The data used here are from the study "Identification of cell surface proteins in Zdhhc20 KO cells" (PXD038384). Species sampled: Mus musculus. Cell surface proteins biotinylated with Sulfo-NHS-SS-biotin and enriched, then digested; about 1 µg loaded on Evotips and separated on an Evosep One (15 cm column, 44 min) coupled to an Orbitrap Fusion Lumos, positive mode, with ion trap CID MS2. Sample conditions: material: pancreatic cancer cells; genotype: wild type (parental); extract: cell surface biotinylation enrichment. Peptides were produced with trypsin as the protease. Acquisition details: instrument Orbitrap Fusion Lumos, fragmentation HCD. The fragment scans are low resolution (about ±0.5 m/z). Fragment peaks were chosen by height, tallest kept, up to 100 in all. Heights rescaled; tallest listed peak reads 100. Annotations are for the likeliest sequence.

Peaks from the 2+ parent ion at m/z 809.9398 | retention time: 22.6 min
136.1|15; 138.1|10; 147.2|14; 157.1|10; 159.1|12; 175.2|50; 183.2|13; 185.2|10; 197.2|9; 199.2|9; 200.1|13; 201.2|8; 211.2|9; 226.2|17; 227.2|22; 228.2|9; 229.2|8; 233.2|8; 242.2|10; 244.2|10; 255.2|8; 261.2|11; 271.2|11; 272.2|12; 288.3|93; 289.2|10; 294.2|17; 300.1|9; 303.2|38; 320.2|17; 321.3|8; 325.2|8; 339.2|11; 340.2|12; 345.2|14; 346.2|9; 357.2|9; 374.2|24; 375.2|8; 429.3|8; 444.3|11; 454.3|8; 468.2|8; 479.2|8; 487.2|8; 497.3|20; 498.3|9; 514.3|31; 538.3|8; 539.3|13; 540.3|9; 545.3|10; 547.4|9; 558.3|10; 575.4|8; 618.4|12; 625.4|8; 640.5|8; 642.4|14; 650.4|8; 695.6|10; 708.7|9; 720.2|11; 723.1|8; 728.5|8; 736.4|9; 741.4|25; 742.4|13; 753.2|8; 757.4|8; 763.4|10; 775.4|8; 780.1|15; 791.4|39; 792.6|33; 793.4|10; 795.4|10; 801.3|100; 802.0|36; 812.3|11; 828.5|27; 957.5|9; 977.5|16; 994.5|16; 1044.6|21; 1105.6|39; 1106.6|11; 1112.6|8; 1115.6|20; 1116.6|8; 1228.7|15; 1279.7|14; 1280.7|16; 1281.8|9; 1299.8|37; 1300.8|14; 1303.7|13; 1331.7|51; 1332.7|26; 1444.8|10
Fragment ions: y1 +R 175.2 | y2 +I 288.3 | y4 +PE 514.3 | y5 +K 642.4 | y6 +W 828.5 | y7 +E 957.5 | y7(2+) 479.2 | y8 +S 1044.6 | y9 +A 1115.6 | y10 +L 1228.7 | y11 +A 1299.8 | y11(2+) 650.4 | y12(2+) +R 728.5 | b2 +YR 320.2 | b5 +ALA 575.4 | b7 +SE 791.4 | b8 +W 977.5 | b9 +K 1105.6 | b11 +PE 1331.7 | b12 +I 1444.8 | y1-H2O 157.1 | y4-NH3 497.3 | y5-NH3 625.4 | b2-NH3 303.2 | b3-NH3 374.2 | b4-NH3 487.2 | b5-NH3 558.3 | a5 547.4 | a7 763.4 | a11 1303.7 | precursor-H2O(2+) 801.3 | Imm-W 159.1 | b3-NH3 13C 375.2 | y4-NH3 13C 498.3 | b9 13C 1106.6 | y9 13C 1116.6 | y11 13C 1300.8 | b11 13C 1332.7
Best hit: YRALASEWKPEIR
P(correct): 99%
Mods: none
Chemical formula: C74H115N21O20
Theoretical neutral mass: 1617.8627 Da
Precursor mass error: +1.4 ppm
Protein match: Neural cell adhesion molecule 1 (Ncam1, P13595)